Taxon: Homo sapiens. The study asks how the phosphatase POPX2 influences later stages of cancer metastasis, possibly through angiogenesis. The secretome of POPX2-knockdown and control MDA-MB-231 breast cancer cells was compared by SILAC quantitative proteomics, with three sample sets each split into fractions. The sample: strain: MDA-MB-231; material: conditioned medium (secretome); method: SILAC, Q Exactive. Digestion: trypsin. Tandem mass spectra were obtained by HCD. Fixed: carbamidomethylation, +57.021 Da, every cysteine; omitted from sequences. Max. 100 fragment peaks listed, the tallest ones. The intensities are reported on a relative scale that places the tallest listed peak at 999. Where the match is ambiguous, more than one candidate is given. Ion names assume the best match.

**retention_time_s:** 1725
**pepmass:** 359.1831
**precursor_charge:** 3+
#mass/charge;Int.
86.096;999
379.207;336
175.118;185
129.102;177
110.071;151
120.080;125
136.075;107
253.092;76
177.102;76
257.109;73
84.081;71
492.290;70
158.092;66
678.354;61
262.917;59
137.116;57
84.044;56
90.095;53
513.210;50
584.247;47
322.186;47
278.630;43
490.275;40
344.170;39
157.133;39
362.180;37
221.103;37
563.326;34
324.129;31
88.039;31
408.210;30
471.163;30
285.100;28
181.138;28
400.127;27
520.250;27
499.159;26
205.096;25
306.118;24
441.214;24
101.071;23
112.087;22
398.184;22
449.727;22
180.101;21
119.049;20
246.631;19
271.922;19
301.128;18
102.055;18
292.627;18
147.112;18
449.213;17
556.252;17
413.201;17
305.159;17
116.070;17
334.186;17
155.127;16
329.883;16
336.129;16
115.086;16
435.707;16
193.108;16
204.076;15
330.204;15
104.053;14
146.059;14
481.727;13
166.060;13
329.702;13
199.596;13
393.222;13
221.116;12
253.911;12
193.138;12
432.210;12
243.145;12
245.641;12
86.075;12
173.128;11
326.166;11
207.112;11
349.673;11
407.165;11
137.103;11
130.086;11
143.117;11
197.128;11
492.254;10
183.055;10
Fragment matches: y1 +R = 175.118 | y2 +F = 322.186 | y3 +G = 379.207 | y4 +I = 492.290 | y5 +A = 563.326 | y6 +D = 678.354 | y7 2+ +H = 408.210 | y8 2+ +M[+15.9949] = 481.727 | b3 +IM[+15.9949]H = 398.184 | b3 2+ = 199.596 | b4 +D = 513.210 | b4 2+ = 257.109 | b5 +A = 584.247 | b5 2+ = 292.627 | y1-NH3 = 158.092 | y2-NH3 = 305.159 | y3-NH3 = 362.180 | y8-CH4SO 2+ = 449.727 | b2-CH4SO = 197.128 | b3-CH4SO = 334.186 | b4-CH4SO = 449.213 | b5-CH4SO = 520.250 | a5 = 556.252 | int GF-CO = 177.102 | int GF = 205.096 | int HD = 253.092 | int M[+15.9949]H = 285.100 | int HDA = 324.129 | int M[+15.9949]HD = 400.127 | int M[+15.9949]HDA = 471.163 | imm L/I = 86.096 | imm D = 88.039 | imm M = 104.053 | imm H = 110.071 | imm R-NH3 = 112.087 | imm F = 120.080
What it could be:
#1 IM[+15.9949]HDAIGFR (prob. 0.99)
Mods: oxidation on M2 | Calculated monoisotopic mass: 1074.5280 Da | Intensity explained: 67% | Protein match: Bis(monoacylglycero)phosphate synthase CLN5 (CLN5, O75503) | Residues: 115-123 | Measured neutral mass: 1074.527 Da | Order not shown by the fragments: none